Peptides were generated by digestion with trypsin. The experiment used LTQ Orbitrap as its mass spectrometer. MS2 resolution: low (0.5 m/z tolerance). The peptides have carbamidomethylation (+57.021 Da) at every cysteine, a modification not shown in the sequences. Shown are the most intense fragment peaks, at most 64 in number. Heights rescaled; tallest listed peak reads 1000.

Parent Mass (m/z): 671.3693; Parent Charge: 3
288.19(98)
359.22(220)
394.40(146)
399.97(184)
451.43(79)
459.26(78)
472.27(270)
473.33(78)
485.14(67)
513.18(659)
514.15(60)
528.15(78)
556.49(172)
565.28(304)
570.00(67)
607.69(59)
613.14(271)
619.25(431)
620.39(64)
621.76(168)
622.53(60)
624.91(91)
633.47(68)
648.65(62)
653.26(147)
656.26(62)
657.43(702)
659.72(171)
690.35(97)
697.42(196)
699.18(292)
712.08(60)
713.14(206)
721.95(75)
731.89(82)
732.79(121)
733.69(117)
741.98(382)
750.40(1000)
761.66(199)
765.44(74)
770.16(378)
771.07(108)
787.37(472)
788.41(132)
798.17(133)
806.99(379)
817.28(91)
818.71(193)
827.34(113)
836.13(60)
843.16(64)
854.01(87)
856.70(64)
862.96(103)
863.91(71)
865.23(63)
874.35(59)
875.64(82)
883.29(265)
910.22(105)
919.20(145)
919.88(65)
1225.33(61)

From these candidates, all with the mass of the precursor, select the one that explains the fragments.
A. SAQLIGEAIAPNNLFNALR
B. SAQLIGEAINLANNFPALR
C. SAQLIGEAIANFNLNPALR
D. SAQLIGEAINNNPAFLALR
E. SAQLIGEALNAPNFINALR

Candidate D. The matched b and y ions number 18 for A, 16 for B, 15 for C, 22 for D and 17 for E.

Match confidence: 99%
Identified fragments: 288.19 -> y2, 359.22 -> y3, 394.40 -> y7^2+, 399.97 -> b4, 451.43 -> y8^2+, 472.27 -> y4, 473.33 -> y4 13C, 485.14 -> a5, 513.18 -> b5, 514.15 -> b5 13C, 565.28 -> y10^2+, 613.14 -> b12^2+, 619.25 -> y5, 620.39 -> y5 13C, 621.76 -> y11^2+, 657.43 -> y12^2+, 690.35 -> y6, 697.42 -> b14^2+, 699.18 -> b7, 721.95 -> y13^2+, 750.40 -> y14^2+, 761.66 -> b15-H2O^2+, 770.16 -> b8, 771.07 -> b8 13C, 787.37 -> y7, 788.41 -> y7 13C, 806.99 -> y15^2+, 827.34 -> b16^2+, 854.01 -> b17-H2O^2+, 862.96 -> b17^2+, 883.29 -> b9, 919.20 -> b18^2+ or y17-NH3^2+, 1225.33 -> b12